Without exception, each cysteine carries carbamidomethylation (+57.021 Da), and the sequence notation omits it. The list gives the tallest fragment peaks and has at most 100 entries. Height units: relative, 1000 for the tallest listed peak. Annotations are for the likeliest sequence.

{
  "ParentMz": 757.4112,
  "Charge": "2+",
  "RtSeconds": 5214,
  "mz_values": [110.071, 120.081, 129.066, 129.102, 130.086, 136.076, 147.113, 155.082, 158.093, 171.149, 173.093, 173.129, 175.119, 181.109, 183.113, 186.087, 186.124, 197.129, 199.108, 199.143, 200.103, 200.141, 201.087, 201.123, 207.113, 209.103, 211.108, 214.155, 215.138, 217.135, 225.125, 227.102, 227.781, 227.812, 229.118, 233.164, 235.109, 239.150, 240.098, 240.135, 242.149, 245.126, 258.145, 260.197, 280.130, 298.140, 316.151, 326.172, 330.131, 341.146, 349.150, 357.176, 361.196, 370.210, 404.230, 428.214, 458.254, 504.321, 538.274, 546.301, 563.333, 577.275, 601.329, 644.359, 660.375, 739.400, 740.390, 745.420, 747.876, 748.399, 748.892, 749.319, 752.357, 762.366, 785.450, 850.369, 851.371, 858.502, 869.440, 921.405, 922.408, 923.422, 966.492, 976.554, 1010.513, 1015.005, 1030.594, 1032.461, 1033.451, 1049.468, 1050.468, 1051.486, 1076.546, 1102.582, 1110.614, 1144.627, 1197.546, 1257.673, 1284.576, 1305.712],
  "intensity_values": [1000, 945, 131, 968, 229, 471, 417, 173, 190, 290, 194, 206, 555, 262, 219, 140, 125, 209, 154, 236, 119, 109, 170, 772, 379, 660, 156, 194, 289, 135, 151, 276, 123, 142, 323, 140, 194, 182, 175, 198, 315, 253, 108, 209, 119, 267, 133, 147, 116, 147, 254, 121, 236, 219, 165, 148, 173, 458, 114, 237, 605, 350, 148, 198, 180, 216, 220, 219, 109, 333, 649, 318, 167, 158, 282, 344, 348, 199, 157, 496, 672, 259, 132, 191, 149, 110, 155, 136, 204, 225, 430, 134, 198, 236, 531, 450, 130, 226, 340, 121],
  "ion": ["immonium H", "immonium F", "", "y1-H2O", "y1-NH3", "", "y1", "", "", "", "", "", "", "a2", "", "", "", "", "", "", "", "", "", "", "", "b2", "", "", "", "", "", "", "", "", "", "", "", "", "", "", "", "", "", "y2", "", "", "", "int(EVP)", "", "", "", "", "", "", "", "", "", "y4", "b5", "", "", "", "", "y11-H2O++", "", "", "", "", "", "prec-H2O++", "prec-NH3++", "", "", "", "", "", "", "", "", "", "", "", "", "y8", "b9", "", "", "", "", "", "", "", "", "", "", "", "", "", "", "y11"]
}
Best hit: HANSKPFEVPFLK
Conf.: 0.90
Not ruled out: none found
Modified residues: none; Calculated mass: 1512.8089 Da; Backbone bonds with an ion: 5 of 12; Protein match: ADP-sugar pyrophosphatase (Nudt5, Q9JKX6); Organism: Mus musculus; Measured neutral mass: 1512.808 Da; Stretches of unproven order: H1-A2, N3-K5, P6-V9, P10-F11
Looks chimeric with: IQQLTALGAAQATVK, charge 2, m/z 756.94; its peaks: b2 242.149 | b3 370.210 | y8 745.420 | y9 858.502 | y11 1030.594

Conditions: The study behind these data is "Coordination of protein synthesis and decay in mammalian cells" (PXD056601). Species of origin: Mus musculus. Proteolysis: trypsin. Instrument: Orbitrap Exploris 480, HCD.